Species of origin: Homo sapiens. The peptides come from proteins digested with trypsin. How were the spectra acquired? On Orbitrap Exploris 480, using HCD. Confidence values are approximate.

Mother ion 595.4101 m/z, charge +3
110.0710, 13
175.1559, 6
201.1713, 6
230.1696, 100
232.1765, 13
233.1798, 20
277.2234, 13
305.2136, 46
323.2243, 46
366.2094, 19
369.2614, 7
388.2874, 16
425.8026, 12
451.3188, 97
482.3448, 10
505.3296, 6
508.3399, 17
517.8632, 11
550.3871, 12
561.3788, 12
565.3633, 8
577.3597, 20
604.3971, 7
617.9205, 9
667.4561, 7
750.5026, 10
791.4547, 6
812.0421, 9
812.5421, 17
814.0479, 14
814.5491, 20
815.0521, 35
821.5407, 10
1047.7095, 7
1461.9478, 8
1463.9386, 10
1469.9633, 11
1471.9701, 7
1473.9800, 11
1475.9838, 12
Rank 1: (+304.21)-K(+304.21)LLASLVK(+304.21)
How sure: 0.99
Modified residues: a TMTpro tag on the N-terminus, a TMTpro tag on K1 and a TMTpro tag on K8
Cleavages seen: 7 of 7
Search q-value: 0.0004
Protein: Transcription intermediary factor 1-beta (TRIM28, Q13263)
Position in protein: 254-261
Neutral mass: 1783.208 Da
Stretches of unproven order: none
Peaks accounted for:
110.0710, 13 [?]
175.1559, 6 [?]
201.1713, 6 [?]
230.1696, 100 [?]
232.1765, 13 [?]
233.1798, 20 [?]
277.2234, 13 [?]
305.2136, 46 [whole tag]
323.2243, 46 [?]
366.2094, 19 [?]
369.2614, 7 [b1^2+]
388.2874, 16 [?]
425.8026, 12 [b2^2+]
451.3188, 97 [y1]
482.3448, 10 [b3^2+]
505.3296, 6 [?]
508.3399, 17 [?]
517.8632, 11 [b4^2+]
550.3871, 12 [y2]
561.3788, 12 [b5^2+]
565.3633, 8 [?]
577.3597, 20 [?]
604.3971, 7 [?]
617.9205, 9 [b6^2+]
667.4561, 7 [b7^2+]
750.5026, 10 [y4]
791.4547, 6 [?]
812.0421, 9 [?]
812.5421, 17 [?]
814.0479, 14 [?]
814.5491, 20 [?]
815.0521, 35 [?]
821.5407, 10 [y5]
1047.7095, 7 [y7]
1461.9478, 8 [?]
1463.9386, 10 [?]
1469.9633, 11 [?]
1471.9701, 7 [?]
1473.9800, 11 [?]
1475.9838, 12 [?]